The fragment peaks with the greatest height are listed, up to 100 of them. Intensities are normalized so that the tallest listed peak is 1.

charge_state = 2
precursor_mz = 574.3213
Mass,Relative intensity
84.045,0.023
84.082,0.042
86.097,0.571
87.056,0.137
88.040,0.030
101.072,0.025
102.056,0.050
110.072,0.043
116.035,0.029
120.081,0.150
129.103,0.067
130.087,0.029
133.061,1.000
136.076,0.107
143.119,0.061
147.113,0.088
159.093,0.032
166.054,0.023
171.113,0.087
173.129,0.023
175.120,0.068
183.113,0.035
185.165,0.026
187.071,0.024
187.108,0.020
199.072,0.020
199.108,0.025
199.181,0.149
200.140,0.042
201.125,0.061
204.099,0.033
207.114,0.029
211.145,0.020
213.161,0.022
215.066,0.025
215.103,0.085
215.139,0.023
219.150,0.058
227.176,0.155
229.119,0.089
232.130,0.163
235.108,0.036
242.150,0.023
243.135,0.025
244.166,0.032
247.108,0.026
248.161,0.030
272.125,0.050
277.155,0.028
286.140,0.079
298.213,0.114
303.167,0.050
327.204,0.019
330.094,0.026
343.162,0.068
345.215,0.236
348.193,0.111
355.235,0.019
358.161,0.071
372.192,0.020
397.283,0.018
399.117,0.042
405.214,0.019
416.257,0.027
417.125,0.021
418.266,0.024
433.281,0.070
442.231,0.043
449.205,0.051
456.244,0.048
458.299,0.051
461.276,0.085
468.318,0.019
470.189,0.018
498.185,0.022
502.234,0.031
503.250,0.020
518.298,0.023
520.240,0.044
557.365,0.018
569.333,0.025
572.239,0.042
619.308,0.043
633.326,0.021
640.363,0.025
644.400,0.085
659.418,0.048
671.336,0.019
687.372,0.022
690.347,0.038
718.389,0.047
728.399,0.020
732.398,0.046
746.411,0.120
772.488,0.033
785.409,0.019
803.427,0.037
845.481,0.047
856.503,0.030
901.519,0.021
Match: LLAYLGDVAVN (0.99)
Modified residues: none; Chemical formula: C53H86N12O16; Precursor mass error: -0.4 ppm; Explained intensity: 56%; Bond coverage: 7 of 10; From protein: Pyruvate carboxylase (SMACR_05967, A0A8S8ZUM7); Residues: 464-474; Precursor neutral mass: 1146.628 Da
Peak assignments: y1+ (133.06) | L/I immonium (86.10) | y2+ (232.13) | b2+ (227.18) | a2+ (199.18) | N immonium (87.06) | b7+ (746.41) | b3+ (298.21) | LAY internal (348.19) | Y immonium (136.08) | LG internal (171.11) | b4+ (461.28) | y2-NH3+ (215.10) | y3-NH3+ (286.14) | a4+ (433.28) | GDVA internal (343.16) | LG-CO internal (143.12) | YLGD internal (449.21) | GDV internal (272.13) | y3+ (303.17) | b8+ (845.48) | AY internal (235.11) | D immonium (88.04) | AY-CO internal (207.11) | y1-NH3+ (116.04) | YL internal (277.16) | y7+ (687.37) | b7-H2O+ (728.40) | AYLG internal (405.21)

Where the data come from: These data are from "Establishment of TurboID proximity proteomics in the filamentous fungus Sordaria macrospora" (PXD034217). The sample analysed here came from Sordaria macrospora. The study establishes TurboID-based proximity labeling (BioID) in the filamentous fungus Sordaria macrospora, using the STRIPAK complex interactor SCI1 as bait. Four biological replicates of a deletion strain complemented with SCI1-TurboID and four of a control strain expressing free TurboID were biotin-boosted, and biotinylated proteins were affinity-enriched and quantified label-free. enzyme=trypsin. Data were collected on Q Exactive HF. Fragments with a clear isotope pattern were recalculated as singly charged ions.